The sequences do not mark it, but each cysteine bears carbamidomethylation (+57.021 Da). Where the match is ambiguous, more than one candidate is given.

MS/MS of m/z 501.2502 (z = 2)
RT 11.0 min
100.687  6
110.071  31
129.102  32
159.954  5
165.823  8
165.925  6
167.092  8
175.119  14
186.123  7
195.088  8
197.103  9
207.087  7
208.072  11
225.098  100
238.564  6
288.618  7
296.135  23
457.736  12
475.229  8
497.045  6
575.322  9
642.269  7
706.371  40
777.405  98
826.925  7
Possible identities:
- SHAMNASKR (99%)
PTMs: none; Molecular formula: C39H68N16O13S; Calculated monoisotopic mass: 1000.4872 Da; Matched intensity: 73%; Bonds covered: 5 of 8; From protein: Large ribosomal subunit protein bL28 (rpmB, A0A0D7XWI5); Location: 19-27
What each peak is:
ion	m/z
b2+	225.10
y7+	777.41
y6+	706.37
Imm-H	110.07
b3+	296.14
y1+	175.12
y8++	457.74
y5+	575.32
a2+	197.10
b2-H2O+	207.09

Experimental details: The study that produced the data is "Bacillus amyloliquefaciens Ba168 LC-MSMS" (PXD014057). Sample source (organism): Bacillus amyloliquefaciens. Sample details: strain: Ba168 (CGMCC 6462); material: culture supernatant proteins; medium: inorganic nitrogen medium (glucose, ammonium sulfate); time: 72 h; extract: ammonium sulfate precipitate, tryptic digest. Enzyme used for proteolysis: trypsin. The spectra were recorded on Q Exactive.